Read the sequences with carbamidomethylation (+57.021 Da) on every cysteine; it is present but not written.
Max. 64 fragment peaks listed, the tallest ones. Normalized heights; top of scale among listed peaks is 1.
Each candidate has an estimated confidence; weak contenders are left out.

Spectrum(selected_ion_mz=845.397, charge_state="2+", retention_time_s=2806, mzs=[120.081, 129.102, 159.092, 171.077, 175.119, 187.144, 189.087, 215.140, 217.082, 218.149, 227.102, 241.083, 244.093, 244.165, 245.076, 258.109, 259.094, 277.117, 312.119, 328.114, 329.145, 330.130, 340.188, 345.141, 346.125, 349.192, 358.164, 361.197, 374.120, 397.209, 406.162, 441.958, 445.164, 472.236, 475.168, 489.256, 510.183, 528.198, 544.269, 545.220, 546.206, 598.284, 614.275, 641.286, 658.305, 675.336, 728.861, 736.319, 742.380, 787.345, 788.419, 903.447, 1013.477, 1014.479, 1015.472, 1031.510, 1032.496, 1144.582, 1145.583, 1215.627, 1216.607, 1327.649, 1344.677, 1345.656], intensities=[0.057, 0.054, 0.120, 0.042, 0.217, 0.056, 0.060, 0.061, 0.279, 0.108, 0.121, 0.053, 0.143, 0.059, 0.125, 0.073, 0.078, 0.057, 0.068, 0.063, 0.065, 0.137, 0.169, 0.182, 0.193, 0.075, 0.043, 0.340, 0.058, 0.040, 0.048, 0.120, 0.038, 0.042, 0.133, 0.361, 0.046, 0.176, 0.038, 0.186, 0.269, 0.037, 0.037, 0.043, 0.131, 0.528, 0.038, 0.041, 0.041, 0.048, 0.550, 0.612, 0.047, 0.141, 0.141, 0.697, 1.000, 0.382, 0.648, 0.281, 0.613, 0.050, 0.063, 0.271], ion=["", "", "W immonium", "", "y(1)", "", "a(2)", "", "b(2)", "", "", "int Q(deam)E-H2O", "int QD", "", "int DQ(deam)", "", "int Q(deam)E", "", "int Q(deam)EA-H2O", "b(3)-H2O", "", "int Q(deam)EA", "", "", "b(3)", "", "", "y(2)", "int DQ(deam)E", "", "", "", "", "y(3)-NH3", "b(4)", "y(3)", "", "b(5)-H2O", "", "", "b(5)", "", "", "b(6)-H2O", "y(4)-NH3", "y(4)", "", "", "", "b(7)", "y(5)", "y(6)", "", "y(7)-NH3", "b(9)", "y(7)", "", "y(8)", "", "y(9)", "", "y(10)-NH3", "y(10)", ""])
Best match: TDQ(deam)EAIQDLWQWR
Match confidence: 0.95
Alternative assignments: TDQEAIQ(deam)DLWQWR (0.05)
Mods: deamidation on Q3; Chemical formula: C75H108N20O25; Calculated mass: 1688.7794 Da; Bonds covered: 11 of 12; From protein: Nucleophosmin (NPM1, P06748); Protein's organism: Homo sapiens; Observed mass: 1688.779 Da

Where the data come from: Organism: Homo sapiens. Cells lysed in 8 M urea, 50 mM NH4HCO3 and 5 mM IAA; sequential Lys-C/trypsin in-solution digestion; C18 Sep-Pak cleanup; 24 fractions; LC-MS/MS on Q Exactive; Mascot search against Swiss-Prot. Conditions of this sample: run type: fraction series; strain: Hep3B; material: cells; health: hepatocellular carcinoma; method: Q Exactive, data-dependent LC-MS/MS; fraction: fraction 4. The fragments were produced by HCD.